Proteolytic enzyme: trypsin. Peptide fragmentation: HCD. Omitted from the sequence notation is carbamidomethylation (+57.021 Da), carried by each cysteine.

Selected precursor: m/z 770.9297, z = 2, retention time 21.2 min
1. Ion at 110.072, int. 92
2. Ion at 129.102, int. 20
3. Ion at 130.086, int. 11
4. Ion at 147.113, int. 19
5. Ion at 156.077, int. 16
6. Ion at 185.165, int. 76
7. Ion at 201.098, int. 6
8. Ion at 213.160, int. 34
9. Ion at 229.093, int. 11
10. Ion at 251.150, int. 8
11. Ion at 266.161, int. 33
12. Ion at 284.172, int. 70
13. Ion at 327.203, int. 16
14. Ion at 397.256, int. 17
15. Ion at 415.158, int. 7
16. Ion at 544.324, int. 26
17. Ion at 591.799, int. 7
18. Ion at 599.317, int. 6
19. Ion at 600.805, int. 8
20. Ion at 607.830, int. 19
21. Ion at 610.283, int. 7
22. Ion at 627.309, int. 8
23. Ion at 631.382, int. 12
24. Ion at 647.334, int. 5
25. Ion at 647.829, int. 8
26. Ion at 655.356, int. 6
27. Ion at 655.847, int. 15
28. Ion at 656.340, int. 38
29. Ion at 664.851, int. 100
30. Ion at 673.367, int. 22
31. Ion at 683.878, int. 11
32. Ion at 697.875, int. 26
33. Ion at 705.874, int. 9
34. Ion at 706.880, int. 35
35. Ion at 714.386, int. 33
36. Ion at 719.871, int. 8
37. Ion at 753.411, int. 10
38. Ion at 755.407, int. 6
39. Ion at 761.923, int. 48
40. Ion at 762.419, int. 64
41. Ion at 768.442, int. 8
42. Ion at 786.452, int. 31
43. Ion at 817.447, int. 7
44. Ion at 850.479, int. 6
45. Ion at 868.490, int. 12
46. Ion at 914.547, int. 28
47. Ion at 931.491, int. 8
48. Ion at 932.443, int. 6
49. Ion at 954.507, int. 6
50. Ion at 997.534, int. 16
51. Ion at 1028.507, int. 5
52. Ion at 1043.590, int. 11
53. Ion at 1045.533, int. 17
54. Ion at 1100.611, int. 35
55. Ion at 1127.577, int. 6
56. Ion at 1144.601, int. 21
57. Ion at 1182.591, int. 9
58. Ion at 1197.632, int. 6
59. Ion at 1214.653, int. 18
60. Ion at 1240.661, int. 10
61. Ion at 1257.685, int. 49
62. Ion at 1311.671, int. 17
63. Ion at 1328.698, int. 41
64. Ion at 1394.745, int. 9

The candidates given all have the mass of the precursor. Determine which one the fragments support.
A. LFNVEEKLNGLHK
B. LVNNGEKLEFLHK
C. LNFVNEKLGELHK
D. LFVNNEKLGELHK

(B)
Number of matched b and y ions: 8 for A, 24 for B, 8 for C and 8 for D.

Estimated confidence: almost certain
Matched peaks: 147.113 = y1, 284.172 = y2, 397.256 = y3, 544.324 = y4, 673.367 = y5, 786.452 = y6, 914.547 = y7, 1043.590 = y8, 1100.611 = y9, 1214.653 = y10, 607.830 = y10++, 1328.698 = y11, 664.851 = y11++, 714.386 = y12++, 213.160 = b2, 327.203 = b3, 627.309 = b6, 755.407 = b7, 868.490 = b8, 997.534 = b9, 1144.601 = b10, 1257.685 = b11, 1394.745 = b12, 697.875 = b12++, 129.102 = y1-H2O, 130.086 = y1-NH3, 266.161 = y2-H2O, 655.356 = y5-H2O, 656.340 = y5-NH3, 768.442 = y6-H2O, 1197.632 = y10-NH3, 599.317 = y10-NH3++, 1311.671 = y11-NH3, 655.847 = y11-H2O++, 705.874 = y12-NH3++, 610.283 = b6-NH3, 850.479 = b8-H2O, 1127.577 = b10-NH3, 1240.661 = b11-NH3, 185.165 = a2, 761.923 = parent-H2O++, 762.419 = parent-NH3++, 201.098 = int(NN-CO), 229.093 = int(NN), 251.150 = int(LH), 415.158 = int(NNGE), 110.072 = Imm-H